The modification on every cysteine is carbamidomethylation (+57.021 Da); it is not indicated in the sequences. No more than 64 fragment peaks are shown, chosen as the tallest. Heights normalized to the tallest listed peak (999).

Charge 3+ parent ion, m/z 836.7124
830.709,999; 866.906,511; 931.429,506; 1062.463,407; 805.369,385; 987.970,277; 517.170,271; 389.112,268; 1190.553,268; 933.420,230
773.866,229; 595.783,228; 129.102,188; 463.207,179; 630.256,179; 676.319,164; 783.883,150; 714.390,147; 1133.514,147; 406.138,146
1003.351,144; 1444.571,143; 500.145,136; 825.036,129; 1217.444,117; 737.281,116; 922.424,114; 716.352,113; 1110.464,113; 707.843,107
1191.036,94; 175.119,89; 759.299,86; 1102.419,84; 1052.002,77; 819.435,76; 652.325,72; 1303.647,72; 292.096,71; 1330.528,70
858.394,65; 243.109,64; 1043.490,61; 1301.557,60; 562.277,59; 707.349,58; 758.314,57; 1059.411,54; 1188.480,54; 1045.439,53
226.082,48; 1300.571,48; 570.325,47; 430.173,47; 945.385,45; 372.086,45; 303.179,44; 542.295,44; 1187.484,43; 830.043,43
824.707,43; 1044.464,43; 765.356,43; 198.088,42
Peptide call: QNM(+31.99)QLEWDQLKEQENVCQR [0.90]
Monoisotopic mass: 2507.1169 Da | Precursor error: -0.6 ppm | Share of listed intensity explained: 78% | Bond coverage: 17 of 18 | Protein match: Chromosome condensation protein dpy-27 (dpy-27, P48996) | Organism: Caenorhabditis elegans | Neutral mass: 2507.115 Da | Order not fixed by the main ion series: Q1-N2
Interpreted peaks: 830.709 prec-H2O^3+, 866.906 y13^2+, 931.429 y14^2+, 1062.463 y8, 805.369 y6, 987.970 y15^2+, 517.170 b4-NH3, 389.112 b3-NH3, 1190.553 y9, 933.420 y7, 773.866 y12^2+, 595.783 y9^2+, 463.207 y3, 630.256 b5-NH3, 676.319 y5, 1133.514 y17^2+, 406.138 b3, 922.424 y14-H2O^2+, 716.352 y11^2+, 707.843 y11-NH3^2+, 175.119 y1, 759.299 b6-NH3, 1052.002 y16^2+, 652.325 y10^2+, 1303.647 y10, 292.096 internal M(+31.99)Q, 858.394 y13-NH3^2+, 243.109 b2, 1043.490 y16-NH3^2+, 1301.557 b10-NH3, 562.277 y4, 707.349 y11-H2O^2+, 758.314 b6-H2O, 1059.411 b8-H2O, 1188.480 b9-H2O M+1, 1045.439 y8-NH3, 226.082 b2-NH3, 1300.571 b10-H2O, 430.173 internal WDQ, 945.385 b7-NH3, 303.179 y2, 1187.484 b9-H2O, 765.356 y12-NH3^2+

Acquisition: Source species: Caenorhabditis elegans. Experimental condition: treatment: BS3 cross-linking; dose: 0.5 mM BS3; extract: in-gel trypsin digest of cross-linked bands. Digestion of the proteins employed trypsin. The instrument was Orbitrap Ascend.